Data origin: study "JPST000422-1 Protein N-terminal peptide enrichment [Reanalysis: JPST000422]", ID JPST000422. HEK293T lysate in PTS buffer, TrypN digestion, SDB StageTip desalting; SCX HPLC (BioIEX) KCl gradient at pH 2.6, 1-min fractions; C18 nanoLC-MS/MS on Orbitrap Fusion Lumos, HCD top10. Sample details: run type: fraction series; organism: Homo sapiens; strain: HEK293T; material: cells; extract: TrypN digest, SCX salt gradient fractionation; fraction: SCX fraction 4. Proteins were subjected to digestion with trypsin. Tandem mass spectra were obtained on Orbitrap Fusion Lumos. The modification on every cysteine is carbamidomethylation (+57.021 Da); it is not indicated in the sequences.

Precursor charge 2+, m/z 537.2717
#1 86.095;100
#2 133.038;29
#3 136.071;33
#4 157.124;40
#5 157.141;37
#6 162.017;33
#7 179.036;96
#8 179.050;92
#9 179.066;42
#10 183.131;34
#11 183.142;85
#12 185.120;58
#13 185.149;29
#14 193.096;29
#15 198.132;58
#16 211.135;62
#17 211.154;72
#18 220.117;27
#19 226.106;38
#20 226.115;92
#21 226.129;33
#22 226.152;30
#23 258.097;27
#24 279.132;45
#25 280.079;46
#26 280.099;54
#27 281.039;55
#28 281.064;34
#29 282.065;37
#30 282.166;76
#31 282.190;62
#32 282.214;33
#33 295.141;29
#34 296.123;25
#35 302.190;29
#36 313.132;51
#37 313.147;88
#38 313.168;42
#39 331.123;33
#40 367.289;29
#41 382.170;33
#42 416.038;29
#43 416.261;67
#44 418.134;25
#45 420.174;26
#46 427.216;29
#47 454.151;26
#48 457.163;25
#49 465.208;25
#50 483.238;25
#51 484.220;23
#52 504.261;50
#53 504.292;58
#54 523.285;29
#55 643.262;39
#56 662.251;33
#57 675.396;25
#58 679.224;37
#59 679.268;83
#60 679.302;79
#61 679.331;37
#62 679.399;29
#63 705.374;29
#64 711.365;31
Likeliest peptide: ALPLPQSSTC [99%]
Elemental formula: C45H76N12O16S
Calculated monoisotopic mass: 1072.5223 Da
Precursor error: +6.1 ppm
Bond coverage: 5 of 9
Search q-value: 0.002
Neutral mass: 1072.529 Da
Order taken from the database: A1-P3, P5-Q6
Fragment ions:
imm. L/I 86.095
y1+ 179.050
y2+ 280.099
b3+ 282.190
y4+ 454.151
y6-NH3+ 662.251
y6+ 679.268